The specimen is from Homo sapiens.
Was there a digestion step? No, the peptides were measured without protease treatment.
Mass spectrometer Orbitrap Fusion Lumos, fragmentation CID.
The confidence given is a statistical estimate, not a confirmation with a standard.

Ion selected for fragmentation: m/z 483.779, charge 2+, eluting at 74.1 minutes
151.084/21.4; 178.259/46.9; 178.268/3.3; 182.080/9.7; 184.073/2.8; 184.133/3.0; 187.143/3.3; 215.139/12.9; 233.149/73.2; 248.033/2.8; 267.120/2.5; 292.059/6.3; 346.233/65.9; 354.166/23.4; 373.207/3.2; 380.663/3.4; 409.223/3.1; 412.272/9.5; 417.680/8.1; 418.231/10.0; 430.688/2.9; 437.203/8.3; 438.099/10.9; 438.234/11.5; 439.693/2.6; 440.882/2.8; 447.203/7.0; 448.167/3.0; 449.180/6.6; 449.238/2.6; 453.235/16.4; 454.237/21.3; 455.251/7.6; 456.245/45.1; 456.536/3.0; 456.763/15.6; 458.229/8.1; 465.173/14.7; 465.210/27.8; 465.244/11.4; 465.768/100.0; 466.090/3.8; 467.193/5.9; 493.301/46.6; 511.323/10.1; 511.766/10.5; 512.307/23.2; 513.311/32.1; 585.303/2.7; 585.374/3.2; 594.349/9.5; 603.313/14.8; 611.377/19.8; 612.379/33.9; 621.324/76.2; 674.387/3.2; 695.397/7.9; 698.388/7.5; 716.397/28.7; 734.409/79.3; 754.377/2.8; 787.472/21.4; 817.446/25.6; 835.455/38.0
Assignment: VATTTFITL
Probability: 99%
Modifications: none; Molecular formula: C45H75N9O14; Calculated mass: 965.5433 Da; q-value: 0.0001; Protein match: Transport and Golgi organization protein 6 homolog (TANGO6, Q9C0B7); Protein's organism: Homo sapiens
Annotation: 215.139 = y2-H2O, 233.149 = y2, 346.233 = y3, 373.207 = b4, 456.245 = b5-H2O, 493.301 = y4, 594.349 = y5, 603.313 = b6-H2O, 621.324 = b6, 695.397 = y6, 716.397 = b7-H2O, 734.409 = b7, 817.446 = b8-H2O, 835.455 = b8
Probably co-isolated: VILGGAYLY/2 at m/z 484.78, with 182.080 = y1, 458.229 = y3, 511.323 = b6, 674.387 = b7, 787.472 = b8